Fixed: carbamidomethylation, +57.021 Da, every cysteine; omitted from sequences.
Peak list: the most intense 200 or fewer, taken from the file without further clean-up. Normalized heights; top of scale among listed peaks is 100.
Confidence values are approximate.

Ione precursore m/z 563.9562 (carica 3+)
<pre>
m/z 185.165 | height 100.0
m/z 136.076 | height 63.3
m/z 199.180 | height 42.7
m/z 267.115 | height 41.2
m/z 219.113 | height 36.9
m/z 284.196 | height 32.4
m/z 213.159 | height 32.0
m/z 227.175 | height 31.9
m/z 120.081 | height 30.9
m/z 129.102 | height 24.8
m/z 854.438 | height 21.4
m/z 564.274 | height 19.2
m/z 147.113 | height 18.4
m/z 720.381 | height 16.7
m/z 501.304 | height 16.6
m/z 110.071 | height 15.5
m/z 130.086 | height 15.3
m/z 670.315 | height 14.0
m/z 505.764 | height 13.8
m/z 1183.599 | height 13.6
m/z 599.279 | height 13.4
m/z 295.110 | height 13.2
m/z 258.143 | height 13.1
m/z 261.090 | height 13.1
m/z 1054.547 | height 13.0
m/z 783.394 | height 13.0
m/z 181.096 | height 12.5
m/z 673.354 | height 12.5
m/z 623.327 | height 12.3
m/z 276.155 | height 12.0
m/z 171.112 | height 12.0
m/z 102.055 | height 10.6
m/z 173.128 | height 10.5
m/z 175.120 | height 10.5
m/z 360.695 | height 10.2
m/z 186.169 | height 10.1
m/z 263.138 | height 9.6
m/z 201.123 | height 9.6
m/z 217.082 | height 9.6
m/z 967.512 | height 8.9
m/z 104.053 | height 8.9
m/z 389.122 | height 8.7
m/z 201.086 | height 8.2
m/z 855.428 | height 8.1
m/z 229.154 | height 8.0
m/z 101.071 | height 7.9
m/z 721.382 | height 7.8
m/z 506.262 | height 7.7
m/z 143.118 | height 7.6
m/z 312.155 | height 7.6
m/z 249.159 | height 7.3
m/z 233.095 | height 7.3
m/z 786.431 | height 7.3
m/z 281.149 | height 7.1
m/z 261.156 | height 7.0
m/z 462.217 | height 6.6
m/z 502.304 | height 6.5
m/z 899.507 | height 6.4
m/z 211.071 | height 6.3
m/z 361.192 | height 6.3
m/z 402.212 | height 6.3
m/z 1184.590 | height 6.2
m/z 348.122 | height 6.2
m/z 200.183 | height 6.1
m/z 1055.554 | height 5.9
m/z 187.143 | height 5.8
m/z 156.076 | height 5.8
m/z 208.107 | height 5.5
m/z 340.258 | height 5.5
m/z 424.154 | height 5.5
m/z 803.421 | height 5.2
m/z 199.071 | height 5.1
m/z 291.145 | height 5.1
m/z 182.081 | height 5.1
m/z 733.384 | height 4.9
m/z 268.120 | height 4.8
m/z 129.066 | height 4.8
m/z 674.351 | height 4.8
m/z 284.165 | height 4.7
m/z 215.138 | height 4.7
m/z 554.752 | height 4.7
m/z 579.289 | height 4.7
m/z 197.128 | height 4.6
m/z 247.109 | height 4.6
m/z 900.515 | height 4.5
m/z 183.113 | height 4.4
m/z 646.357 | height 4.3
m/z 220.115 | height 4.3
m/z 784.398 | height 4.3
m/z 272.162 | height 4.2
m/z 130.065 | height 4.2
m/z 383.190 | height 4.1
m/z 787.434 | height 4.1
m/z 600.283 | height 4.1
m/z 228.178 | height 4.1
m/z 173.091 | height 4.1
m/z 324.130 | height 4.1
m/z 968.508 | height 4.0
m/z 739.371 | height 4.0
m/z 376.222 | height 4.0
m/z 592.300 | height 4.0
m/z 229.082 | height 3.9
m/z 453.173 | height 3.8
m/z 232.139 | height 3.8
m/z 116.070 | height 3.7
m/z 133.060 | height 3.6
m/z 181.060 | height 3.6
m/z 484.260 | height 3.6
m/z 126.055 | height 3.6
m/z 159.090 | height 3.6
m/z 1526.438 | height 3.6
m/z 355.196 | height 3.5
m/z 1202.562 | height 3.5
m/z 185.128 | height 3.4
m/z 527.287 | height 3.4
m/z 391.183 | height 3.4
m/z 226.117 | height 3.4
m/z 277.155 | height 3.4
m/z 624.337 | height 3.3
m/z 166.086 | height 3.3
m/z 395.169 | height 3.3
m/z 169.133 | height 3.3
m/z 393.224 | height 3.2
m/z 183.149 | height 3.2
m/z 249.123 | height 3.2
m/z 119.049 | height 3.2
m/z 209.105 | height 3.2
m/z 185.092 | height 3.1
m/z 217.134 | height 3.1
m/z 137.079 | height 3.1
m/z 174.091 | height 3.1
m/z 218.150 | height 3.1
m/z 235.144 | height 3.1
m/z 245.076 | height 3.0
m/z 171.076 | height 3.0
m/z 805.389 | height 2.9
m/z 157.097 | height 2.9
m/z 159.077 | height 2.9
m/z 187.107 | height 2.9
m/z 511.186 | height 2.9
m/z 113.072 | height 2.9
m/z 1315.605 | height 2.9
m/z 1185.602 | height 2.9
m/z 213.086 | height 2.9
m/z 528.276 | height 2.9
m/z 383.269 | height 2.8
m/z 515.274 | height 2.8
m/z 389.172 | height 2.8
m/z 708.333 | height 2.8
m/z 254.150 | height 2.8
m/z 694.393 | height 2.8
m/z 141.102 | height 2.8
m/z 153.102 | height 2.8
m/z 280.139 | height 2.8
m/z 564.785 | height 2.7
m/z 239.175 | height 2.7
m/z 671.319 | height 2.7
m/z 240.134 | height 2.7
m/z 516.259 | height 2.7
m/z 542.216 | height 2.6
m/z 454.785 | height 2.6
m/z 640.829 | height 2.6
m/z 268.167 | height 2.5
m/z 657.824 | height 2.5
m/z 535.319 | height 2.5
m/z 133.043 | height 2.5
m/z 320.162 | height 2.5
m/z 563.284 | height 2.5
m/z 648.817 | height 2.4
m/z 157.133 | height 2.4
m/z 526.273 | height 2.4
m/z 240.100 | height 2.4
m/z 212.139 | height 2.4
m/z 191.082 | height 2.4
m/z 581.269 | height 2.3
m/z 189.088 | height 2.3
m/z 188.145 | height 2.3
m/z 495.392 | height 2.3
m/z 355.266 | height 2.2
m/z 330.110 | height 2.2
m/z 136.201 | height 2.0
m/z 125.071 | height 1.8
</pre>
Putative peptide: VIYMESLALAHADEK (99%)
PTMs: none; Backbone bonds with an ion: 13 of 14; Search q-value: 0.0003; Precursor neutral mass: 1688.847 Da; Peptide ends: one end was not made by the enzyme; Stretches of unproven order: V1-I2
Annotation: {"147.113": "y1", "276.155": "y2", "391.183": "y3", "462.217": "y4", "599.279": "y5", "670.315": "y6", "783.394": "y7", "854.438": "y8", "967.512": "y9", "484.260": "y9 2+", "1054.547": "y10", "1183.599": "y11", "592.300": "y11 2+", "657.824": "y12 2+", "213.159": "b2", "376.222": "b3", "129.102": "y1-H2O", "130.086": "y1-NH3", "258.143": "y2-H2O", "581.269": "y5-H2O", "648.817": "y12-H2O 2+", "185.165": "a2", "254.150": "internal SLA-H2O", "272.162": "internal SLA", "280.139": "internal AHA", "324.130": "internal HAD", "330.110": "internal MES-H2O", "348.122": "internal MES", "393.224": "internal ALAH", "395.169": "internal AHAD", "424.154": "internal YME", "453.173": "internal HADE", "511.186": "internal YMES", "102.055": "imm E", "104.053": "imm M", "110.071": "imm H", "136.076": "imm Y", "137.079": "imm Y isotope", "186.169": "a2 isotope", "600.283": "y5 isotope", "671.319": "y6 isotope", "784.398": "y7 isotope", "968.508": "y9 isotope", "1055.554": "y10 isotope"}

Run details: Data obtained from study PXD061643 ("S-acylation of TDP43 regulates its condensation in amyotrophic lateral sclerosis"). The sample comes from Homo sapiens. Conditions of this sample: strain: SH-SY5Y; material: cells; genotype: TurboID-TDP43 wild type; extract: streptavidin pull-down. Digestion protease: trypsin. Precursors were fragmented using HCD; instrument: Q Exactive.